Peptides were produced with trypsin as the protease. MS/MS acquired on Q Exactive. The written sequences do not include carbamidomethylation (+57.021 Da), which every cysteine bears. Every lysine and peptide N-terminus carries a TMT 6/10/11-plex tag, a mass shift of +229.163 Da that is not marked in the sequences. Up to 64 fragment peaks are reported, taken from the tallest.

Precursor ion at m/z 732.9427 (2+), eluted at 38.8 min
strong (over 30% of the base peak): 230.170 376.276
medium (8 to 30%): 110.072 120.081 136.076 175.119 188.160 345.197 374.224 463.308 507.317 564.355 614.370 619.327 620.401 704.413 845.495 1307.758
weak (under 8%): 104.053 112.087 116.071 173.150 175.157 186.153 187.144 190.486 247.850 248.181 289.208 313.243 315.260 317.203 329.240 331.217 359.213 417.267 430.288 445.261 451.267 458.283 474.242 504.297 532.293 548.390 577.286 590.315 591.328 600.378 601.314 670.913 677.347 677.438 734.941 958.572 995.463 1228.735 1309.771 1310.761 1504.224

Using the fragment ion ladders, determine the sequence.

For the precursor at m/z 732.9427 in charge state 2+, the neutral mass is 1463.871 Da.

y fragments, read from the C-terminus, starting with one water and one proton (19.018):
y1 376.276: +357.258 = K(+229.16)
y2 507.317: +131.041 = M
y3 620.401: +113.084 = L/I
Taking the last y ion from MH+ leaves 844.48 = an unassigned stretch

Starting from a proton (1.007), the b series reads from the N-terminus:
b1 317.203: +316.196 = S with the terminal +229.16
b2 374.224: +57.021 = G
b3 445.261: +71.037 = A
b4 532.293: +87.032 = S
b5 619.327: +87.034 = S
b7 845.495: +226.168 = maybe L/I + L/I
b8 958.572: +113.077 = L/I
Delta mass, final b ion to full peptide (MH+ minus water): 488.30 = a mass that would fit K(+229.16) + M

Putting the steps together: SGASS{226.168}LMK. This is not a full sequence. L stands for leucine or isoleucine, which have the same mass.

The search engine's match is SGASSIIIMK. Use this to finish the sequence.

- II: calculated 226.168, observed 226.168
Its calculated mass is 1463.879 Da, and the precursor gives 1463.871.

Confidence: 99%
Assigned peaks: [(376.276, "y1"), (507.317, "y2"), (620.401, "y3"), (317.203, "b1"), (374.224, "b2"), (445.261, "b3"), (532.293, "b4"), (619.327, "b5"), (845.495, "b7"), (958.572, "b8"), (601.314, "b5-H2O"), (289.208, "a1"), (417.267, "a3"), (504.297, "a4"), (591.328, "a5"), (104.053, "Imm-M"), (230.170, "cleaved tag")]